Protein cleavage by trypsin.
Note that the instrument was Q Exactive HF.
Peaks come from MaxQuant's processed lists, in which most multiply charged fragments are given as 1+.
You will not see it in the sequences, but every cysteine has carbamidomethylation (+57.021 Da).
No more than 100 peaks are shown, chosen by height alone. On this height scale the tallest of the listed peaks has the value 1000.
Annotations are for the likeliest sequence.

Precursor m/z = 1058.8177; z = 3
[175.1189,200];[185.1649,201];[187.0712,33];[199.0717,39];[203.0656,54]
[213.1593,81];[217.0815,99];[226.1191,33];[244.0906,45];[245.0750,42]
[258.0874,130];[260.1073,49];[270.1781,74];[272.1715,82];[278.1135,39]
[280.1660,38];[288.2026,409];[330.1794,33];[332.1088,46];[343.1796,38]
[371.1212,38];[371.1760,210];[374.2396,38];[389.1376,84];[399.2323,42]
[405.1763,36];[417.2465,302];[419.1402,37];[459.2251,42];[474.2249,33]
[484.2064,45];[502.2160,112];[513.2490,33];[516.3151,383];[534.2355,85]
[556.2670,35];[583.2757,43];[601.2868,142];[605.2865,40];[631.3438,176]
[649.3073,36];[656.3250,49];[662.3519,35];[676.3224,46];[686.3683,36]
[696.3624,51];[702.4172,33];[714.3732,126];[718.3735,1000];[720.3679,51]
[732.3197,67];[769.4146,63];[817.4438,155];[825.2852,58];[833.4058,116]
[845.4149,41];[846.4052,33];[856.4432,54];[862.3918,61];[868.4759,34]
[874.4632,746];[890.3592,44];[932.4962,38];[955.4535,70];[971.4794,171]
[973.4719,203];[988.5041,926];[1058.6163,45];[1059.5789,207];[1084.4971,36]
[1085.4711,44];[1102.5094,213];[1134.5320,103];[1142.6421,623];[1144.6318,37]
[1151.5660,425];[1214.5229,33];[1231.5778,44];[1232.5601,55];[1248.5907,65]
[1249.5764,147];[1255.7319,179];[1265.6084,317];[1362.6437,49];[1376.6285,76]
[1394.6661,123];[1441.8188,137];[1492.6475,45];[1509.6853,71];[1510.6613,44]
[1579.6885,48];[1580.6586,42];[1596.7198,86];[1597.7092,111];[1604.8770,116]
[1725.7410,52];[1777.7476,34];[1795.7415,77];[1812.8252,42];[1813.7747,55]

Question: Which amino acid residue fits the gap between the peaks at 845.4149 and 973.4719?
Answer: Delta = 128.0570; match: glutamine (Q) (residue mass 128.0586).

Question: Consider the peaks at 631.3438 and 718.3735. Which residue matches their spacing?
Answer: The separation is 87.0297, consistent with serine (S) at residue mass 87.0320.

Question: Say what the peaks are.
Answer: 175.12 (y1 +R), 288.20 (y2 +L), 417.25 (y3 +E), 516.32 (y4 +V), 631.34 (y5 +D), 718.37 (y6 +S), 817.44 (y7 +V), 874.46 (y8 +G), 988.50 (y9 +N), 1151.57 (y10 +Y), 1265.61 (y11 +N), 1394.67 (y12 +E), 1509.69 (y13 +D), 1596.72 (y14 +S), 1725.74 (y15 +E), 213.16 (b2 +VI), 270.18 (b3 +G), 601.29 (b6 +ESD), 714.37 (b7 +I), 845.41 (b8 +M), 973.47 (b9 +Q), 1102.51 (b10 +E), 1249.58 (b11 +F), 1362.64 (b12 +L), 399.23 (y3-H2O), 856.44 (y8-H2O), 971.48 (y9-NH3), 1134.53 (y10-NH3), 1248.59 (y11-NH3), 1376.63 (y12-H2O), 1492.65 (y13-NH3), 1579.69 (y14-NH3), 1795.74 (y16-NH3), 583.28 (b6-H2O), 696.36 (b7-H2O), 955.45 (b9-H2O), 1084.50 (b10-H2O), 1085.47 (b10-NH3), 1231.58 (b11-H2O), 1232.56 (b11-NH3), 185.16 (a2), 686.37 (a7), 187.07 (int(GE)), 199.07 (int(ES-H2O)), 203.07 (int(SD)), 217.08 (int(ES)), 244.09 (int(EN)), 245.08 (int(DE)), 260.11 (int(MQ)), 278.11 (int(NY)), 332.11 (int(ESD)), 405.18 (int(QEF)), 419.14 (int(SESD))

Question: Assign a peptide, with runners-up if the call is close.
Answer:
- VIGESDIMQEFLSESDENYNGVSDVELR (confidence 0.99)

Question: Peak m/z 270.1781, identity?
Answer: The peak at m/z 270.1781 comes from b3, that is, the first 3 residues (VIG), charge 1+.

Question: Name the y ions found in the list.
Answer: y1, y2, y3, y4, y5, y6, y7, y8, y9, y10, y11, y12, y13, y14 and y15.